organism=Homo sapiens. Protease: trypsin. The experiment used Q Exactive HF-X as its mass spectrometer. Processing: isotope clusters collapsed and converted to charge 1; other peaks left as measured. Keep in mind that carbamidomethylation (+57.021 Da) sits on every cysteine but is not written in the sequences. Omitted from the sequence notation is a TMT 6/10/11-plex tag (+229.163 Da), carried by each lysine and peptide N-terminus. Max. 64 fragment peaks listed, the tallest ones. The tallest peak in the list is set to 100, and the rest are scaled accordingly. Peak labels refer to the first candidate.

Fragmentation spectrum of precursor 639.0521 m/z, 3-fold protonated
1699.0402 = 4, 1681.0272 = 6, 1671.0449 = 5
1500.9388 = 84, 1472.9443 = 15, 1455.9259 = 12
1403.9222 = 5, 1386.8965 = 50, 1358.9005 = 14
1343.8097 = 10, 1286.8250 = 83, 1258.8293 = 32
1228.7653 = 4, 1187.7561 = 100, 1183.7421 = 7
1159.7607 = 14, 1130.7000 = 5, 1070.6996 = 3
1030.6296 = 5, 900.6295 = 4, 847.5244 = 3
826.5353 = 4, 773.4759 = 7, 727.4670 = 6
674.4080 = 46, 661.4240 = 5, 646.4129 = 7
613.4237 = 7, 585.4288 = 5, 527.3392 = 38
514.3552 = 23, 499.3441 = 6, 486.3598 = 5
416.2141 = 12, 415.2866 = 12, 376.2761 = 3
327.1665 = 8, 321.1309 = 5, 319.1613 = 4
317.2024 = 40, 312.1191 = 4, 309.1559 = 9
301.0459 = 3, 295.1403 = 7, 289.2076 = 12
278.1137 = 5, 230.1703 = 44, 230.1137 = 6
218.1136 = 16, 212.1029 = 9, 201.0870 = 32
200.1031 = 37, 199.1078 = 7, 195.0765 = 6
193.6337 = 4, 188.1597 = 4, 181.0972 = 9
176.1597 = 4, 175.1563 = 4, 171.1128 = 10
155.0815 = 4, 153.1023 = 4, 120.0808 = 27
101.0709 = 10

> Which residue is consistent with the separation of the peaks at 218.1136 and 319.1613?
Observed difference: 101.0477. Matching residue: threonine (T). Residue mass: 101.0477.

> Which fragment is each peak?
101.0709,Imm-Q
120.0808,Imm-F
171.1128,internal-PT-CO
181.0972,internal-PT-H2O
199.1078,internal-PT
200.1031,y2-H2O
201.0870,y2-NH3
212.1029,internal-NP
218.1136,y2
230.1137,internal-TQ
230.1703,whole tag
289.2076,a1
309.1559,internal-PTQ-H2O
317.2024,b1
319.1613,y3
327.1665,internal-PTQ
415.2866,internal-GK
416.2141,y4
499.3441,a3
514.3552,internal-VGK
527.3392,b3
613.4237,internal-VGKV
646.4129,a4
661.4240,internal-FVGK
674.4080,b4
773.4759,b5
1159.7607,a7
1187.7561,b7
1258.8293,a8
1286.8250,b8

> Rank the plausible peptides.
SPLFVGKVVNPTQA (confident)

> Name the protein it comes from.
Alpha-1-antiproteinase (SERPINA1, P34955, Bos taurus), residues 403 to 416.

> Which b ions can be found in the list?
b1, b3, b4, b5, b7 and b8.